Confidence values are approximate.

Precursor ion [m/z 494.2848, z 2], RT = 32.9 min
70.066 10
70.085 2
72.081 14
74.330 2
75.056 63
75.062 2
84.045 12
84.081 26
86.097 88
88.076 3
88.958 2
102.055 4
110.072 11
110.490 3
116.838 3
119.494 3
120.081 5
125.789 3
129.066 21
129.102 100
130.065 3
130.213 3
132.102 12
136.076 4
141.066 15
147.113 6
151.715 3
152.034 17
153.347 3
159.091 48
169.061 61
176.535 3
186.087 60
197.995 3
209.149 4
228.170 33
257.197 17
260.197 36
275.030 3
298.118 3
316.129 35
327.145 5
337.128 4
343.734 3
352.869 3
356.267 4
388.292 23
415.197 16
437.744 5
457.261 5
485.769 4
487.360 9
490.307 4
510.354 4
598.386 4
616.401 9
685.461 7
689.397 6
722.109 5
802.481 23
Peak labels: 72.081 [Imm-V], 84.045 [Imm-E-H2O], 84.081 [Imm-K-NH3], 86.097 [Imm-L/I], 102.055 [Imm-E], 132.102 [y1], 159.091 [Imm-W], 169.061 [b2-NH3], 186.087 [b2], 228.170 [internal-VK], 257.197 [internal-KK], 260.197 [y2], 298.118 [internal-WE-H2O], 316.129 [internal-WE], 356.267 [internal-VKK], 388.292 [y3], 415.197 [internal-WEV], 457.261 [y7-NH3²⁺], 485.769 [parent-NH3²⁺], 487.360 [y4], 598.386 [y5-H2O], 616.401 [y5], 802.481 [y6]
Proposed sequence: GQWEVKKI, almost certain, 99%
Calculated monoisotopic mass: 986.5549 Da; Precursor mass error: +0.1 ppm; Bond coverage: 6 of 7; From protein: Protein SEC13 homolog (SEC13, P55735); Protein positions: 138-145; Taxon: Homo sapiens; Measured neutral mass: 986.555 Da; Residues the ladder does not order: G1-Q2

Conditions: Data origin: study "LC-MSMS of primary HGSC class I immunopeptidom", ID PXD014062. The material is from Homo sapiens. Digestion enzyme: none used. Data acquired on Q Exactive HF.